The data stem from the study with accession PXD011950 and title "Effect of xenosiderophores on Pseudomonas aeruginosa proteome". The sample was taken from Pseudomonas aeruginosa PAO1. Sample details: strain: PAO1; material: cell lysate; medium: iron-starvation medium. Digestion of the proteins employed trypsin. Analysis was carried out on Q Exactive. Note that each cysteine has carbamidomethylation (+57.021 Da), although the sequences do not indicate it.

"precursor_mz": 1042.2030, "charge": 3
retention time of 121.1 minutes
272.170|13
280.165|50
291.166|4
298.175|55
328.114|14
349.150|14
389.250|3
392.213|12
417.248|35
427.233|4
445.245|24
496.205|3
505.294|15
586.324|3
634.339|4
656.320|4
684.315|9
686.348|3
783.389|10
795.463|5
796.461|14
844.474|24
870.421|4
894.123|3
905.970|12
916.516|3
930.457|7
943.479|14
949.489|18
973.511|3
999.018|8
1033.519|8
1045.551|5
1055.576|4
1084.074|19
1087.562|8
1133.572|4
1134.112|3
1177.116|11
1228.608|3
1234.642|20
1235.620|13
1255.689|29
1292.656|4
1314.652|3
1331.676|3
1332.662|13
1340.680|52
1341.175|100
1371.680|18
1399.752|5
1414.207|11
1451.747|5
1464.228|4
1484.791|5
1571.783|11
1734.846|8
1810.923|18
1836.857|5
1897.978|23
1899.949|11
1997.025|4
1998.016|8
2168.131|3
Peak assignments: y3 291.166, y4 392.213, y5 505.294, y6 634.339, y8 844.474, y9 973.511, y10 1087.562, y11 1234.642, y12 1371.680, y12²⁺ 686.348, y13 1484.791, y16 1810.923, y16²⁺ 905.970, y17 1897.978, y17²⁺ 949.489, y18 1997.025, y18²⁺ 999.018, y19²⁺ 1055.576, y20²⁺ 1084.074, y22²⁺ 1177.116, y25²⁺ 1340.680, y26²⁺ 1414.207, b3 298.175, b4 445.245, b13 1314.652, y25-H2O²⁺ 1331.676, b3-H2O 280.165, b4-H2O 427.233, a4 417.248, int(PDD) 328.114, y25²⁺ isotope 1341.175, y18 isotope 1998.016
Putative peptide: PTVFPDDSVGLVSPQTLHFNEPLELTSGK [99%]
Formula: C141H218N34O46
Calculated monoisotopic mass: 3123.5764 Da
Error: +3.4 ppm
Matched intensity: 71%
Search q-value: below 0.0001
Source protein: Homoserine O-succinyltransferase (metXS, P57714)
Residues: 2-30
Order not shown by the fragments: P1-V3, P5-D7, S8-V9, P14-T16, P22-L23, S27-K29
Likely interfering peptide: NAYYGDGSPIEAEVLDTIR (2+), giving b3 349.150, y3 389.250, y9 1045.551, y11 1255.689, y15 1571.783, y16 1734.846